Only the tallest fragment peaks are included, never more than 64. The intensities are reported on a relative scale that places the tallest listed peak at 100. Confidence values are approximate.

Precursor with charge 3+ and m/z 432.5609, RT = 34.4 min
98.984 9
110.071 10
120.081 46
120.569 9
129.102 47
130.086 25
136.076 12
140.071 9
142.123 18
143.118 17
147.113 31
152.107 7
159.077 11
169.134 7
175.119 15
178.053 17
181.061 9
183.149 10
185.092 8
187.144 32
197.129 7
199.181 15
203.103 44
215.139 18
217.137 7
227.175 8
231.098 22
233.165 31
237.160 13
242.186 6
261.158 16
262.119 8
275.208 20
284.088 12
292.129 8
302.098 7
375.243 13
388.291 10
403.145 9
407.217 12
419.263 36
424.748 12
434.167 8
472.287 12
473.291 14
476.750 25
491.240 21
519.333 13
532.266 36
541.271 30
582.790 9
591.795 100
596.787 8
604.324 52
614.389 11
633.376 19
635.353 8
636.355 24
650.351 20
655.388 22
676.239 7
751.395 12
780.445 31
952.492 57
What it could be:
1) ITED(cam)FNMLKK [90%]
PTMs: carbamidomethylation on D4; Monoisotopic mass: 1294.6591 Da; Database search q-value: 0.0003; From protein: Mitotic chromosome and X-chromosome-associated protein mix-1 (mix-1, Q09591); Position in protein: 1023-1032; Species: Caenorhabditis elegans; Precursor neutral mass: 1294.661 Da
Matched peaks:
147.113,y1
275.208,y2
388.291,y3
519.333,y4
633.376,y5
780.445,y6
952.492,y7
476.750,y7^2+
541.271,y8^2+
591.795,y9^2+
215.139,b2
129.102,y1-H2O
130.086,y1-NH3
532.266,y8-H2O^2+
582.790,y9-H2O^2+
197.129,b2-H2O
187.144,a2
203.103,int TE-CO
231.098,int TE
242.186,int LK
262.119,int FN
284.088,int ED(cam)-H2O
302.098,int ED(cam)
403.145,int TED(cam)
434.167,int D(cam)FN
120.081,Imm-F

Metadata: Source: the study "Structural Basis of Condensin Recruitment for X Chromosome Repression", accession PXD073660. The sample was sourced from Caenorhabditis elegans. Recorded for this sample: treatment: BS3 cross-linking; dose: 0.5 mM BS3; extract: in-gel trypsin digest of cross-linked bands. The peptides come from proteins digested with trypsin. Recorded on Orbitrap Ascend.